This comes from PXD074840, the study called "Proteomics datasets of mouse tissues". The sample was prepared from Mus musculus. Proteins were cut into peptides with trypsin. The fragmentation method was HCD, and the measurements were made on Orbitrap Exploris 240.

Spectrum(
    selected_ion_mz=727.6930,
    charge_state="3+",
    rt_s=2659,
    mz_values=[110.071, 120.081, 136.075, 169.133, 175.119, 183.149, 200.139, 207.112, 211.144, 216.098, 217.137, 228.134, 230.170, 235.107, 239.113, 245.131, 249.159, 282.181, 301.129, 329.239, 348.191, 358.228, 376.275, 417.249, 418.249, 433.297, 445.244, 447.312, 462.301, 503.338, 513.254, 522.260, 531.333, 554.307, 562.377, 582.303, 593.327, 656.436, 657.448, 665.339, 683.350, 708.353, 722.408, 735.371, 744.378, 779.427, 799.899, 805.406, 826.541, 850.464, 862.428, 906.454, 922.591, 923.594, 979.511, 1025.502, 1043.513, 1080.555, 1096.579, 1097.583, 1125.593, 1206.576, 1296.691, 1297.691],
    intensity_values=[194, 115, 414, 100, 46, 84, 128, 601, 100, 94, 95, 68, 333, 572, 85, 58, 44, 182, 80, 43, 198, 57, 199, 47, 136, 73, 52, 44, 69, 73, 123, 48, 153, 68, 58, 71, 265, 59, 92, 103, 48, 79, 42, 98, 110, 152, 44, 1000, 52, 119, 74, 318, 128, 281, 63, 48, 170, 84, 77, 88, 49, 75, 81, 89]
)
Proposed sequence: AYLMSQPLAYHTPDC[Carbamidomethyl]GK[TMT6plex] [confident, 99%]
Chemical formula: C94[13C]4H150N23[15N]O28S2 | Matched intensity: 67% | Cleavages seen: 11 of 16 | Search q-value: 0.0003 | Protein's organism: Mus musculus
Peak identities: 805.406 y5, 207.112 a2, 235.107 b2, 136.075 imm Y, 230.170 cleaved tag, 906.454 y6, 593.327 y3, 376.275 y1, 348.191 b3, 110.071 imm H, 282.181 internal PLA, 1043.513 y7, 513.254 y7-H2O++, 744.378 y11++, 211.144 internal PL, 735.371 y11-H2O++, 217.137 internal LM-CO, 216.098 internal SQ, 239.113 internal HT, 183.149 internal PL-CO, 301.129 internal YH, 708.353 y4, 1206.576 y8, 433.297 y2, 582.303 internal PLAYH, 245.131 internal LM, 445.244 internal PLAY, 1025.502 y7-H2O, 522.260 y7++, 683.350 internal PLAYHT, 799.899 y12-NH3++